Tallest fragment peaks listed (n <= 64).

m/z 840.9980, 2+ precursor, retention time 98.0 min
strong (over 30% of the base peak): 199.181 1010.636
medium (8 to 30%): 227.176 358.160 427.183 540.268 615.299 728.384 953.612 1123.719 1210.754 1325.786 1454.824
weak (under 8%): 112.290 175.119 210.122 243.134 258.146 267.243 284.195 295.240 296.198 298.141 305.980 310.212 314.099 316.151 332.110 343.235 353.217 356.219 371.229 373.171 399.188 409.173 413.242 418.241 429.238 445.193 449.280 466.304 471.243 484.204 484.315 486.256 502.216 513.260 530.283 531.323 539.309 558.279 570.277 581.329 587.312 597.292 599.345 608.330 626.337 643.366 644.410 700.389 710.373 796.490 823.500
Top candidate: LLEDSLGIPVILTAAR
P(correct): 0.99
PTMs: none
Monoisotopic mass: 1679.9822 Da
Precursor error: -0.4 ppm
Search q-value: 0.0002
Protein match: Ferrous iron transport protein B (feoB, Q18C39)
Position in protein: 154-169
Residues whose order the peaks leave open: I8-V10, T13-A15
Fragment annotation: 1010.636 (y10) | 199.181 (a2) | 1123.719 (y11) | 227.176 (b2) | 953.612 (y9) | 1325.786 (y13) | 1210.754 (y12) | 1454.824 (y14) | 358.160 (int. LED) | 728.384 (b7) | 540.268 (b5-H2O) | 558.279 (b5) | 175.119 (y1) | 314.099 (int. EDS-H2O) | 298.141 (int. DSL-H2O) | 471.243 (b4) | 243.134 (int. LE) | 531.323 (y5) | 644.410 (y6) | 356.219 (b3) | 418.241 (y4) | 710.373 (b7-H2O) | 445.193 (int. LEDS) | 373.171 (int. DSLG) | 823.500 (y8-NH3) | 530.283 (a5) | 332.110 (int. EDS) | 371.229 (int. SLGI) | 310.212 (int. IPV) | 316.151 (int. DSL) | 284.195 (int. LGI) | 258.146 (int. SLG) | 700.389 (a7)

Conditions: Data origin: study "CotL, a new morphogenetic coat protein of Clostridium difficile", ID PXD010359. The sample is from Clostridioides difficile 630. Sample details: strain: 630; material: spores; extract: total spore proteins, urea 8 M. The digesting enzyme was trypsin. Data were collected with HCD fragmentation on Q Exactive HF.